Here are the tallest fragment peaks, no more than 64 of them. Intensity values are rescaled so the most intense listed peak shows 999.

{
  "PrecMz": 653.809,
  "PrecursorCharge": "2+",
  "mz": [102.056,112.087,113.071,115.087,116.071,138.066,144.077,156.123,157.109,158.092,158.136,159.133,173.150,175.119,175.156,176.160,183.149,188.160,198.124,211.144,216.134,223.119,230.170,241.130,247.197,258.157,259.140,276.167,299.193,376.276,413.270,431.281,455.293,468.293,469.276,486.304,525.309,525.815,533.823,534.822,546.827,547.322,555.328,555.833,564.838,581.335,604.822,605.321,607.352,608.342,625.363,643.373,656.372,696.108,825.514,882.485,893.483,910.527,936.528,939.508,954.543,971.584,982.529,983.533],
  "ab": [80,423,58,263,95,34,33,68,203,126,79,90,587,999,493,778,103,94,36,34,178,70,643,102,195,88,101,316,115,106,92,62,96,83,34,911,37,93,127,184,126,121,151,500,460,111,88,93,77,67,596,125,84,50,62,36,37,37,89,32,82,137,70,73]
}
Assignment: (+229.16)-S(+79.97)RTS(+79.97)PITR
Assignment confidence: 0.95
Could also be: -
Modifications: a TMT 6/10/11-plex tag on the N-terminus, phosphorylation on S1 and phosphorylation on S4
Explained intensity: 38%
Backbone bonds with an ion: 3 of 7
Species: Homo sapiens
Measured neutral mass: 1305.603 Da
Order taken from the database: S1-S4, P5-I6
Fragment ions:
ion	m/z
y1	175.119
y2	276.167
y4	486.304
y1-H2O	157.109
y1-NH3	158.092
y2-H2O	258.157
y2-NH3	259.140
y4-H2O	468.293
y4-NH3	469.276
y5-H3PO4	555.328
y6-H3PO4	656.372
b2-H3PO4	455.293
prec-H3PO4++	604.822
imm R-NH3	112.087
whole tag	230.170
prec-H3PO4++ 13C	605.321

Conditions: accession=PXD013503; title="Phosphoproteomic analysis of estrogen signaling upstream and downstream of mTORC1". The analysed material came from Homo sapiens. Recorded for this sample: strain: MCF-7; material: cells; mixed conditions: estrogen; estrogen plus rapamycin. For these measurements the instrument was Q Exactive.